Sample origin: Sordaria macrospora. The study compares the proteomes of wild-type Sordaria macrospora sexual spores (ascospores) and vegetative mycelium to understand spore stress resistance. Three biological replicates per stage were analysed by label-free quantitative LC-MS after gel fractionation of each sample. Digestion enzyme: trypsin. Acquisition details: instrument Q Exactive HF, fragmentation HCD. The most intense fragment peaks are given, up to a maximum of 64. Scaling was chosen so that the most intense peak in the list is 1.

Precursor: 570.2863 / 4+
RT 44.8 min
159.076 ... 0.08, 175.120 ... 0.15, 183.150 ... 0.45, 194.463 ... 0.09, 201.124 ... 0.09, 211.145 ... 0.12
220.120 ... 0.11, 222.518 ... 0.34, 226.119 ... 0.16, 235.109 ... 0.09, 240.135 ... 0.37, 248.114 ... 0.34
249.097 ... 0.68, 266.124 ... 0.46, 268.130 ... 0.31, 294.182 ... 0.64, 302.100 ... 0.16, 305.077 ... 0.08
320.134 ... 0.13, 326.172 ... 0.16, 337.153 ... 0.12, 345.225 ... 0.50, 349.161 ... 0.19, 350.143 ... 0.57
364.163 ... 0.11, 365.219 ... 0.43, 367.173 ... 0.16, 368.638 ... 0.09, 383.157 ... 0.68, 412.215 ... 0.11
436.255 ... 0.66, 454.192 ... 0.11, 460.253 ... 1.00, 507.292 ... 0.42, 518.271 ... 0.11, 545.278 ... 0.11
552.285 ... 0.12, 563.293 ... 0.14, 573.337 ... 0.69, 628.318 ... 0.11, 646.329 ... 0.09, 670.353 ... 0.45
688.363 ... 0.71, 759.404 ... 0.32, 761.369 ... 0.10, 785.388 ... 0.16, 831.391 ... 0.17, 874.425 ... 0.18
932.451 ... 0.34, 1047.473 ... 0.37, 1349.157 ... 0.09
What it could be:
  QHTPVTNPLDKDFDYAAAFK (secure)
Calculated mass: 2277.1066 Da
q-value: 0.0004
Neutral mass: 2277.116 Da
Labelled peaks: y2 = 294.182, y3 = 365.219, y4 = 436.255, y5 = 507.292, y6 = 670.353, y7 = 785.388, y8 = 932.451, y9 = 1047.473, b2 = 266.124, b3 = 367.173, b5 = 563.293, b10++ = 552.285, b2-H2O = 248.114, b2-NH3 = 249.097, b3-H2O = 349.161, b3-NH3 = 350.143, b5-H2O = 545.278, b6-H2O = 646.329, PL-CO internal = 183.150, VT internal = 201.124, PL internal = 211.145, YA internal = 235.109, PLD internal = 326.172